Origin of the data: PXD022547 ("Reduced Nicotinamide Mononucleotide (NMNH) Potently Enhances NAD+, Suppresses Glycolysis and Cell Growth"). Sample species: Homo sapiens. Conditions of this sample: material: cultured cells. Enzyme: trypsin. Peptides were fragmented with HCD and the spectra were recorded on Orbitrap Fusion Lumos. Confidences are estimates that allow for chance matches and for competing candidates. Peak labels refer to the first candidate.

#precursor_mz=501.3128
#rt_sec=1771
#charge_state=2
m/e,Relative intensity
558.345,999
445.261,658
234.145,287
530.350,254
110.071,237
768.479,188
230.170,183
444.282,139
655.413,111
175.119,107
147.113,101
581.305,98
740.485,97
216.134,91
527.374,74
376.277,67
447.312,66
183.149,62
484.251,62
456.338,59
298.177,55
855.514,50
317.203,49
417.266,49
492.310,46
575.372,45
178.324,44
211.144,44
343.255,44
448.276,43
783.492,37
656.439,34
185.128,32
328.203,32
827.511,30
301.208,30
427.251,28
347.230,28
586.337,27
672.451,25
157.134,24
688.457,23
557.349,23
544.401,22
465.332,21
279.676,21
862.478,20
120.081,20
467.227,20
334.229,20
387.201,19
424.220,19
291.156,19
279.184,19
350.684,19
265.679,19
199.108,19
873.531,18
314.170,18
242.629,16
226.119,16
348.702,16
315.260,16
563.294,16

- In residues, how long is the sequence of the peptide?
  Residue count: 7.

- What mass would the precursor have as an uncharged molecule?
  1000.611 Da, from (m/z − 1.00728) × 2.

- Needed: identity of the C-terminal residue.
  Residue: lysine (K).

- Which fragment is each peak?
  {"376.277": "y1 +K[+229.1629]", "447.312": "y2 +A", "575.372": "y3 +Q", "688.457": "y4 +L", "185.128": "b2 +LA", "314.170": "b3 +E", "427.251": "b4 +L", "558.345": "y3-NH3", "157.134": "a2", "492.310": "p-H2O^2", "230.170": "whole tag"}

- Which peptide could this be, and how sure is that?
  LAELQAK[+229.1629]
Assignment confidence: fairly high
Competing matches: none in contention

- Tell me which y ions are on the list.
  y1, y2, y3 and y4.

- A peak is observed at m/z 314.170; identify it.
  Peak at m/z 314.170, assigned b3: the first 3 residues (LAE), charge 1+.

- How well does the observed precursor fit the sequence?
  Computed m/z 501.3133, giving -0.9 ppm error.

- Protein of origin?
  Leucine-rich repeat-containing protein 9 (LRRC9, Q6ZRR7), residues 1368 to 1374; number of other genes with the same peptide: 1.